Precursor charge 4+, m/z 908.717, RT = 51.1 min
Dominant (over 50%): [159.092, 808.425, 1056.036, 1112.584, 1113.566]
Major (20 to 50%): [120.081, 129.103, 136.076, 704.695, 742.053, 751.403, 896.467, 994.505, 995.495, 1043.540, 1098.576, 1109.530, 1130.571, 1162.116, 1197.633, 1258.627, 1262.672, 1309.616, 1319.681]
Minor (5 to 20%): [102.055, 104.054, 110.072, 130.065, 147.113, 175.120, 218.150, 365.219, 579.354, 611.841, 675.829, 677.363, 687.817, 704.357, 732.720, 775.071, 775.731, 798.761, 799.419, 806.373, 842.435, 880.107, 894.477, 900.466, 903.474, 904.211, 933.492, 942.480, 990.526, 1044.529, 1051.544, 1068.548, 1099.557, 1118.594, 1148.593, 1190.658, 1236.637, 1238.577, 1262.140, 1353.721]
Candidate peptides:
  MDKEGANPDRVIRELSELGLVAEDWGGDTIFAK (90%)
Modifications: none; Cleavages seen: 13 of 32; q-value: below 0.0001; Species: Nitratidesulfovibrio vulgaris; Residues the ladder does not order: M1-E4, G5-G19, G27-D28, T29-I30
Assignments:
102.055,immonium E
104.054,immonium M
120.081,immonium F
129.103,y1-H2O
147.113,y1
159.092,immonium W
218.150,y2
365.219,y3
579.354,y5
677.363,y6-NH3
704.357,b19^3
704.695,b19^3+i
742.053,b20^3
751.403,y7
775.071,b21^3
798.761,b22^3
808.425,y8
880.107,b24^3
904.211,p-H2O^4
994.505,y9
1043.540,y29^3
1056.036,b19^2
1109.530,y10
1112.584,b20^2
1162.116,b21^2
1197.633,b22^2
1238.577,y11
1262.140,b23^2
1309.616,y12
1319.681,b24^2
Another precursor seems to contribute: LRLPGLALESDGMLQSFSPFSFVGR (3+), giving y1 175.120, y8 896.467, y10 1130.571, y11 1258.627, b13 1353.721

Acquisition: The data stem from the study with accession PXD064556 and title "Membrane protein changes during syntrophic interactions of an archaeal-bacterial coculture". The study covers Nitratidesulfovibrio vulgaris str. Hildenborough and Methanococcus maripaludis S2. The sample: material: whole cells; medium: CCMA medium, anaerobic, 37 °C; time: stationary phase. Enzyme used for proteolysis: trypsin. Run on Orbitrap Exploris 480, fragmented with HCD.